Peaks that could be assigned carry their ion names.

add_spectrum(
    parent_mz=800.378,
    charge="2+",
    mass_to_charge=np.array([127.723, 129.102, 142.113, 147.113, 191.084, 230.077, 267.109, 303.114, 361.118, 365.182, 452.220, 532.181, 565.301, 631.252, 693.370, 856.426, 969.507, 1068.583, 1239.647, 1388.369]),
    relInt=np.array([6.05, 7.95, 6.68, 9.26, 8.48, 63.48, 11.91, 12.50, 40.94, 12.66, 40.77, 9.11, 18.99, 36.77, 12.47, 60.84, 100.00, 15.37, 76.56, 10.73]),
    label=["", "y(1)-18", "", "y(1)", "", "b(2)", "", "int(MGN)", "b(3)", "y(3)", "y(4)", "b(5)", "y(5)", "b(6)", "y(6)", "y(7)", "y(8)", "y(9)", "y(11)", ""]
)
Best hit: (+43.01)-DAMGNVLYQLSSMK (confidence 0.90)
Mods: carbamylation on the N-terminus
Explained intensity: 92%
Cleavages seen: 10 of 13
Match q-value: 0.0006
Measured neutral mass: 1598.741 Da

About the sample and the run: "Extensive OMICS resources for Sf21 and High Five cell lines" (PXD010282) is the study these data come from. Organisms in this study: Spodoptera frugiperda and Trichoplusia ni. The sample: strain: High Five; material: cells; extract: tryptic peptides, high pH reversed-phase prefractionated; method: MaxQuant Andromeda peak list, HCD FTMS. enzyme=trypsin. Fragment peaks have been charge-reduced to 1+ wherever their charge could be determined.